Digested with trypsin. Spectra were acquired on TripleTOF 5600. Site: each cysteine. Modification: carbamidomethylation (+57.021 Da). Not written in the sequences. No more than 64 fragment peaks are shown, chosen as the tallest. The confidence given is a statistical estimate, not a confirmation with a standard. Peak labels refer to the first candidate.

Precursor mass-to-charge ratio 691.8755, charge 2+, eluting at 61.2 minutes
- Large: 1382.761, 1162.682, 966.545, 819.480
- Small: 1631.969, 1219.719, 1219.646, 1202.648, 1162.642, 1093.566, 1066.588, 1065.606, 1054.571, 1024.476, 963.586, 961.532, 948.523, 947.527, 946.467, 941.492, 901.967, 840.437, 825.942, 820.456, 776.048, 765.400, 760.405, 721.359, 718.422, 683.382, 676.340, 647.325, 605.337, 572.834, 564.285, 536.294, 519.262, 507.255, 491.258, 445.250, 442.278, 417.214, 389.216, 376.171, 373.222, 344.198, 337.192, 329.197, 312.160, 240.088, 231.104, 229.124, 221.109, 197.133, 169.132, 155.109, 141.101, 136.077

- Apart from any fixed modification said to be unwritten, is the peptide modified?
  The answer is no.

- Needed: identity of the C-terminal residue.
  R = arginine.

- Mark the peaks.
  329.197: y3 +GPR
442.278: y4 +L
605.337: y5 +Y
718.422: y6 +I
819.480: y7 +T
966.545: y8 +F
1065.606: y9 +V
1162.642: y10 +P
417.214: b4
564.285: b5 +F
941.492: b8 +TIY
1054.571: b9 +L
948.523: y8-18
572.834: y10-18(2+)
1202.648: y11-17
647.325: b6-18
760.405: b7-18
1093.566: b10-18
344.198: PVF internal
136.077: immonium Y

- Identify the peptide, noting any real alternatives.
  YGPVFTIYLGPR
Assignment confidence: very high, 99%

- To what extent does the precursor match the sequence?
  Calculated m/z: 691.8770; error: -2.2 ppm.